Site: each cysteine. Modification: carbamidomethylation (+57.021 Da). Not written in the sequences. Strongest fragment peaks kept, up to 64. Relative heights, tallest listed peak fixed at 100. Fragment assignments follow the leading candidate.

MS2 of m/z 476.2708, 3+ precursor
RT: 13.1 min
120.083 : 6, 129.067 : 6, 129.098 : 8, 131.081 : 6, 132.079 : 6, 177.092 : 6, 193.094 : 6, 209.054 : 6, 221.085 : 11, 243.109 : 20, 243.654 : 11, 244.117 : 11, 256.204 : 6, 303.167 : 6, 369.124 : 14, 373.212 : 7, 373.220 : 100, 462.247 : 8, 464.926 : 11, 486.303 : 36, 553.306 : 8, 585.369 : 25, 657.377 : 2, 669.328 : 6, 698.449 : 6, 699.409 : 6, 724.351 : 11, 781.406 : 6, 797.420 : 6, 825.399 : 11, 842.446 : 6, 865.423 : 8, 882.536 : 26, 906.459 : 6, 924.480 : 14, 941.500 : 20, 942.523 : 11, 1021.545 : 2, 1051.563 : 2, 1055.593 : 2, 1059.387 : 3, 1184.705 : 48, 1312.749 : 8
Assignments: 373.220 -> y3 +PTR, 486.303 -> y4 +I, 243.654 -> y4^2, 585.369 -> y5 +V, 698.449 -> y6 +L, 882.536 -> y8 +PS, 1184.705 -> y11 +SSK, 1312.749 -> y12 +Q, 243.109 -> b2 +NQ, 842.446 -> b8, 941.500 -> b9 +V, 825.399 -> b8-NH3, 924.480 -> b9-NH3, 462.247 -> b9-H2O^2, 303.167 -> int SSK
Candidate: NQSSKPSLVIPTR (firm)
Mass error: -2.4 ppm; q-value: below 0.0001

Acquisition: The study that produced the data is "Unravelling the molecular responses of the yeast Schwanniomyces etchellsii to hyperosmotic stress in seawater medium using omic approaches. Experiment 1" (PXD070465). The digesting enzyme was trypsin. Acquisition was done on TripleTOF 6600+.